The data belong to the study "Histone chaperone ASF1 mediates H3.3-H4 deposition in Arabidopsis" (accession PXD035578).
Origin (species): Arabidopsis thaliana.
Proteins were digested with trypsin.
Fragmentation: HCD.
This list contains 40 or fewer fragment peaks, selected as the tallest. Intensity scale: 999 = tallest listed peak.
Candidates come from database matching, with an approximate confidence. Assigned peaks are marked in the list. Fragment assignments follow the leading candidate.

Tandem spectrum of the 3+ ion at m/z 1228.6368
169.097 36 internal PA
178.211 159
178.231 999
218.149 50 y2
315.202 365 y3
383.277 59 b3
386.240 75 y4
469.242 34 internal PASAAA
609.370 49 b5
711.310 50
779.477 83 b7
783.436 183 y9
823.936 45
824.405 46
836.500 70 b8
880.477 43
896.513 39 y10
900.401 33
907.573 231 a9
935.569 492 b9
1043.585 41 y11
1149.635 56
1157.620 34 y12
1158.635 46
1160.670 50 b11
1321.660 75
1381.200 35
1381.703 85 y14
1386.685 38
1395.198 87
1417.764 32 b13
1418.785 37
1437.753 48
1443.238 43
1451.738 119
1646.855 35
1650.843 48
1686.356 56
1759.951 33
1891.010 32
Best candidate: RIIPEAVGVPQQENNIMINGESHNFLPASAAAPAK
Confidence: highly likely
Alternatives: -
Formula: C161H259N47O50S; Precursor mass error: -0.1 ppm; Cleavages seen: 15 of 34; Measured neutral mass: 3682.889 Da; Order taken from the database: R1-I3, P4-E5, A6-V7, P10-Q11, Q12-E13, N14-E21, S22-H23, P27-A31, A34-K35